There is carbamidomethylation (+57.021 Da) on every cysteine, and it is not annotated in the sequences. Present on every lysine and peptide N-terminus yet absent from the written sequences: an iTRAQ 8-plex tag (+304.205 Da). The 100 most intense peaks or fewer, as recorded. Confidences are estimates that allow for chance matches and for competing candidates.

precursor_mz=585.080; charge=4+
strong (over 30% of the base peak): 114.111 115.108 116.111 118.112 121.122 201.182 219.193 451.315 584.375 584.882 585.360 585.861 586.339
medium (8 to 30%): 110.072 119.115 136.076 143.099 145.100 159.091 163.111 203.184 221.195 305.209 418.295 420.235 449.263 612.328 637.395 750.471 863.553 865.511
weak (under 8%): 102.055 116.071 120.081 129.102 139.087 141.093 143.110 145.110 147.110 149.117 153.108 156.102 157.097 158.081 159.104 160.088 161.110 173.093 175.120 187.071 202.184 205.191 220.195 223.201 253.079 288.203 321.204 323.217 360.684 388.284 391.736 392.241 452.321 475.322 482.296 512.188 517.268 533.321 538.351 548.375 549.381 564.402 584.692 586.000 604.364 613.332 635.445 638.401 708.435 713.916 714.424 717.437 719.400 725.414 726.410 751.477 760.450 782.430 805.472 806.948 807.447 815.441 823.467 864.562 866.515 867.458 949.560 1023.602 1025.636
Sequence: SGYLGEGNKDAWK
Confidence in the match: 99%
Molecular formula: C84[13C]21H165N26[15N]3O30 | Calculated monoisotopic mass: 2336.2893 Da | Explained intensity: 37% | Protein match: S-formylglutathione hydrolase (C7M84_002158, A0A3R7QHJ7) | Taxon: Penaeus vannamei | Neutral mass: 2336.291 Da
Marked peaks: 451.315 y1, 637.395 y2, 708.435 y3, 823.467 y4, 713.916 y7^2+, 806.948 y9^2+, 392.241 b1, 449.263 b2, 612.328 b3, 725.414 b4, 782.430 b5, 815.441 b10^2+, 719.400 GNKD internal, 102.055 imm E, 136.076 imm Y, 159.091 imm W, 305.209 intact tag, 114.111 tag reporter, 115.108 tag reporter, 116.111 tag reporter, 118.112 tag reporter, 119.115 tag reporter, 121.122 tag reporter, 452.321 y1 M+1, 613.332 b3 M+1, 638.401 y2 M+1, 807.447 y9^2+ M+1

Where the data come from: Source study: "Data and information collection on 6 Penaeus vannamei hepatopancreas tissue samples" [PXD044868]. The sample analysed here came from Penaeus vannamei. Conditions of this sample: material: hepatopancreas; treatment: white spot syndrome virus infection; time: 12 h post infection. For digestion, trypsin was used. Measurements were performed with Q Exactive HF as the instrument.